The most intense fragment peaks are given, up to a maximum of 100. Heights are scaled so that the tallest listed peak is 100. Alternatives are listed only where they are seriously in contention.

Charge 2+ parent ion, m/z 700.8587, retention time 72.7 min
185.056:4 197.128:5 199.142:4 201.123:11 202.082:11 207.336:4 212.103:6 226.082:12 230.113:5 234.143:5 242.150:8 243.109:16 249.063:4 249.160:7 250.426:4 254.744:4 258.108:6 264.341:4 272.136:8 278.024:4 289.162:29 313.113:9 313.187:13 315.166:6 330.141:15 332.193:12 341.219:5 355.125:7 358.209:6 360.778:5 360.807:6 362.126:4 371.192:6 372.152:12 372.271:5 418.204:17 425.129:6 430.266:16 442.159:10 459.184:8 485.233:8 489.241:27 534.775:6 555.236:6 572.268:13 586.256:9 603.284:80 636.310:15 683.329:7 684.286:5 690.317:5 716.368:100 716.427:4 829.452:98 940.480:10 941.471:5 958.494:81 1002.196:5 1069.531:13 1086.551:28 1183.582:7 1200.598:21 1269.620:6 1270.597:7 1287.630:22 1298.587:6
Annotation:
y2 289.16
y3 418.20
y4 489.24
y5 603.28
y6 716.37
y7 829.45
y8 958.49
y9 1086.55
y10 1200.60
y11 1287.63
b2 201.12
b3 315.17
b5 572.27
y2-NH3 272.14
y5-NH3 586.26
y8-H2O 940.48
y8-NH3 941.47
y9-NH3 1069.53
y9-H2O++ 534.78
y11-H2O 1269.62
y11-NH3 1270.60
b5-NH3 555.24
internal SN 202.08
internal QE-CO 230.11
internal NQ 243.11
internal QE 258.11
internal SNQ 330.14
internal LLN 341.22
internal QEL 371.19
internal NQE 372.15
internal SNQE 459.18
internal NQEL 485.23
Call: ISNQELLNAENR (confidence 0.99)
Modifications: none
Theoretical neutral mass: 1399.7056 Da
Precursor mass error: -1.9 ppm
Explained intensity: 75%
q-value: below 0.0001
Taxon: Chlorobaculum tepidum
Neutral mass: 1399.703 Da

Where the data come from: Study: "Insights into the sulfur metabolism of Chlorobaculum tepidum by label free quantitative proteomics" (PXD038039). Species: Chlorobaculum tepidum TLS. Experimental condition: material: whole cell lysate; time: 40 hours post incubation. The proteins were cleaved with trypsin. The peptide ions were fragmented by HCD.